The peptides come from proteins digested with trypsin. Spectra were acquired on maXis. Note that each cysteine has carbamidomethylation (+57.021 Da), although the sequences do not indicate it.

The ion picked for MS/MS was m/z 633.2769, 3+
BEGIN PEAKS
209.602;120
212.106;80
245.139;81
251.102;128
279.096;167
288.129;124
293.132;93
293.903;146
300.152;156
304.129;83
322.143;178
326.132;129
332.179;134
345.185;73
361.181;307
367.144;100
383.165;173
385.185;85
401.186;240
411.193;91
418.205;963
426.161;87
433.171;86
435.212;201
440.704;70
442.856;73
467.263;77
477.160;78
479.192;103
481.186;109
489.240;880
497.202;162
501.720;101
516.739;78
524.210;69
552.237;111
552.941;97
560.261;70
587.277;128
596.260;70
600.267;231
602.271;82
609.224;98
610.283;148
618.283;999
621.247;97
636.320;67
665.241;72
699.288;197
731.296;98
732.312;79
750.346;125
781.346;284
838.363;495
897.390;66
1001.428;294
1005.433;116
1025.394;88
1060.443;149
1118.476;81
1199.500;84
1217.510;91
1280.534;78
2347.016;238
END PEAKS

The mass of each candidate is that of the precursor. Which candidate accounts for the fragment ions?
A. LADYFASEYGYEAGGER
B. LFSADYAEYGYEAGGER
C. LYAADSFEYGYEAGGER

A, i.e. LADYFASEYGYEAGGER.

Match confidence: 0.99
Ions assigned: y3 = 361.181 | y4 = 418.205 | y4^2 = 209.602 | y5 = 489.240 | y6 = 618.283 | y7 = 781.346 | y8 = 838.363 | y9 = 1001.428 | y11 = 1217.510 | b3 = 300.152 | b5 = 610.283 | b8 = 897.390 | b9 = 1060.443 | b11 = 1280.534 | y6-H2O = 600.267 | y11-H2O = 1199.500 | b7-H2O = 750.346 | int. DY-CO = 251.102 | int. DY = 279.096 | int. DYF = 426.161 | int. ADYF = 497.202